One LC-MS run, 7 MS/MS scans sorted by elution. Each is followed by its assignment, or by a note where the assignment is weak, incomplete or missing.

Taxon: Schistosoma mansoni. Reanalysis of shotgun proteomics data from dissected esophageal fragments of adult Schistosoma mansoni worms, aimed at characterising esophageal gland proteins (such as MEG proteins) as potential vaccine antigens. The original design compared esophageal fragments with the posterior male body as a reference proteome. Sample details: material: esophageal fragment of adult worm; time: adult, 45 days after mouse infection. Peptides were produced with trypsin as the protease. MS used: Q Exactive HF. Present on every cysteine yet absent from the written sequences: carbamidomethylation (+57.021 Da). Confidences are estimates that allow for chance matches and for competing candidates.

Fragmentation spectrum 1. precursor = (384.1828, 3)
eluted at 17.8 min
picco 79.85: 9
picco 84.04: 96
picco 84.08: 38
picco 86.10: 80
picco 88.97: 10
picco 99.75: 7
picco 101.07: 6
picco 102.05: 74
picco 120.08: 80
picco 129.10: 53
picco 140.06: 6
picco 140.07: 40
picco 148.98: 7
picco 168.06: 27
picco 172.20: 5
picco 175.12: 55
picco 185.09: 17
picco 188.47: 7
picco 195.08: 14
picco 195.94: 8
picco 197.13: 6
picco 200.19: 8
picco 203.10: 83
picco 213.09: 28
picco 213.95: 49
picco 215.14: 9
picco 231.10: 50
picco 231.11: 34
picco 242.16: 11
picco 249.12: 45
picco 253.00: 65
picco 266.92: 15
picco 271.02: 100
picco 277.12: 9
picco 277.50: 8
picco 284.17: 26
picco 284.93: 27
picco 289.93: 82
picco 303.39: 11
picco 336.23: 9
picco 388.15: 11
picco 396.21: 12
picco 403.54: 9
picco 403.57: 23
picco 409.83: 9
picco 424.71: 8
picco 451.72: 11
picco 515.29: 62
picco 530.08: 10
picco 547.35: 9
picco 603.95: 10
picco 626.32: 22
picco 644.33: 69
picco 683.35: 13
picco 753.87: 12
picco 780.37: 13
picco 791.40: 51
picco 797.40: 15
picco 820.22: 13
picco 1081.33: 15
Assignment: no confident match

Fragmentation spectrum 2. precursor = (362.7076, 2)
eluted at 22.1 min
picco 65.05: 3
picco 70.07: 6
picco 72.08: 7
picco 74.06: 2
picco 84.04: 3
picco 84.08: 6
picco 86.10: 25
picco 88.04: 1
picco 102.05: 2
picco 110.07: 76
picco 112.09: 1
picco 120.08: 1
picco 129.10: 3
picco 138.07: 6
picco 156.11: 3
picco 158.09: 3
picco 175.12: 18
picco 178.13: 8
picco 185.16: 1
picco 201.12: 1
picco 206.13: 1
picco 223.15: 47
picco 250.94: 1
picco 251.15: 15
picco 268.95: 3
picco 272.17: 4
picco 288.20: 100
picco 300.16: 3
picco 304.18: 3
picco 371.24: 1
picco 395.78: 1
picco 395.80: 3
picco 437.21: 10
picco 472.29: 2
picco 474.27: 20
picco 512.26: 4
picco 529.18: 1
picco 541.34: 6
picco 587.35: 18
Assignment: no peptide assigned

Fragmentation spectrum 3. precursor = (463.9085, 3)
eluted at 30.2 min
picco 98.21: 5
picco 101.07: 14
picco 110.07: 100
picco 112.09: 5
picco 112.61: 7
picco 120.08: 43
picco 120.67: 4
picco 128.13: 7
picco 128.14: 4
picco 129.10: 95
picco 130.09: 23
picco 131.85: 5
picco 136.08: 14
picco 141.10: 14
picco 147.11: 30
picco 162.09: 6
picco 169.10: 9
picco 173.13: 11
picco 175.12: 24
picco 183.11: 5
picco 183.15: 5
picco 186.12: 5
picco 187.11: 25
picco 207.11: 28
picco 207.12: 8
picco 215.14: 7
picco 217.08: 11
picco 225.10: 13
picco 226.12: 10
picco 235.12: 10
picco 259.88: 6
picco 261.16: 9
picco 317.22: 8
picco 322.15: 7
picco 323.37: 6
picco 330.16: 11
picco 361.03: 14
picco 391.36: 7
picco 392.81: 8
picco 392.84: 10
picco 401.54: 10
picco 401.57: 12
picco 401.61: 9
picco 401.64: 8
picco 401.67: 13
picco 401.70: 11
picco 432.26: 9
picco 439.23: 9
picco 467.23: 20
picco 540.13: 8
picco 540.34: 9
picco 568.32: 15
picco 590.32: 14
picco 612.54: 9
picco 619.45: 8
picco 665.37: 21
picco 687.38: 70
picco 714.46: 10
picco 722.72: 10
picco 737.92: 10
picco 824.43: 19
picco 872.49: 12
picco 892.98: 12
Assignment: HSELVPHSLENK 0.90
What each peak is:
imm H 110.07
y1-H2O 129.10
y1-NH3 130.09
y1 147.11
b2 225.10
y2 261.16
PHS internal 322.15
SEL internal 330.16
b4 467.23
y5 590.32
y7 824.43

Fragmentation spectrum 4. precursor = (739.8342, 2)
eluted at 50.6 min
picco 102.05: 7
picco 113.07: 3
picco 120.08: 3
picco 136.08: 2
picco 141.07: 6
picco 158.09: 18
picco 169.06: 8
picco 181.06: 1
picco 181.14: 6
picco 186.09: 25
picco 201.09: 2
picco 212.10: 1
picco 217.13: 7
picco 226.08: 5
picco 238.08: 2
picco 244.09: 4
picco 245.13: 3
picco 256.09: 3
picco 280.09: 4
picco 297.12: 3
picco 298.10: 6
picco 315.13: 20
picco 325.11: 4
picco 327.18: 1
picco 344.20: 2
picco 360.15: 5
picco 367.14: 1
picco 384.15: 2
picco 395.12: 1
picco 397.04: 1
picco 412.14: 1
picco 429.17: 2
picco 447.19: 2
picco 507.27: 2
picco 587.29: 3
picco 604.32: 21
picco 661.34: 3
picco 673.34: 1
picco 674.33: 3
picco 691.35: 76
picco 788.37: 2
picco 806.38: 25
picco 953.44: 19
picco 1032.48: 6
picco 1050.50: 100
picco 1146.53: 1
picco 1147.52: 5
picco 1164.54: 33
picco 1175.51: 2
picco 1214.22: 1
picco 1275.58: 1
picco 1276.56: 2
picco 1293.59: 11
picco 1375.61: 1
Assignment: no reliable match

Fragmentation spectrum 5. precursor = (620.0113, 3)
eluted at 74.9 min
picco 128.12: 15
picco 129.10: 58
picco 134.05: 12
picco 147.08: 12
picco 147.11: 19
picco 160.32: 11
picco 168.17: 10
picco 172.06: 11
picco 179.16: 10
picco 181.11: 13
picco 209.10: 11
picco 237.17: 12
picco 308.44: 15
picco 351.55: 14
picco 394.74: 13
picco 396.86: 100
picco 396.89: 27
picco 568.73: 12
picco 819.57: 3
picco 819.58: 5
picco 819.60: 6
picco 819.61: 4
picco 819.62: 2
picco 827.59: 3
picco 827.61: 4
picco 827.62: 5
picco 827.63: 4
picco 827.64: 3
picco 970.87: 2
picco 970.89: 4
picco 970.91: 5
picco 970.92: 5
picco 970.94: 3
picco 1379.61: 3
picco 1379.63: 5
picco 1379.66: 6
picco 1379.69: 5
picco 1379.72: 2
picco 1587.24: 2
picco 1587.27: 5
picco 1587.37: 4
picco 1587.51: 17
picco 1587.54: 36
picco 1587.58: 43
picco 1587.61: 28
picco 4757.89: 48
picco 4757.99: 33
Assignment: no reliable match

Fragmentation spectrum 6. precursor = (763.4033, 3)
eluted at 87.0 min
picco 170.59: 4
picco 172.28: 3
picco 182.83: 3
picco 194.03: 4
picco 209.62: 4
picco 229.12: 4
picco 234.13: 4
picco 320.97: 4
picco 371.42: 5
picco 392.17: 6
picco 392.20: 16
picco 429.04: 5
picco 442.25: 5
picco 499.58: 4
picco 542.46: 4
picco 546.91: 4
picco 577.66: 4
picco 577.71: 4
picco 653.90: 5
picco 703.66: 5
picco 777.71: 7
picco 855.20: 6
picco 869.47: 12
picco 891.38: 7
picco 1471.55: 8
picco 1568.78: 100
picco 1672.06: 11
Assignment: no confident match

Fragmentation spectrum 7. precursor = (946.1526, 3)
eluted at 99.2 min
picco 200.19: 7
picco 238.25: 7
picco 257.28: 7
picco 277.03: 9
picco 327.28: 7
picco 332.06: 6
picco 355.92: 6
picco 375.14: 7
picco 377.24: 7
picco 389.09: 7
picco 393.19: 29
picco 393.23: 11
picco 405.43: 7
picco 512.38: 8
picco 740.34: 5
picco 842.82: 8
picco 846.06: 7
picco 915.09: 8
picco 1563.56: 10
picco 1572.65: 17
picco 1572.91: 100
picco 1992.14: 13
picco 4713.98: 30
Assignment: unassigned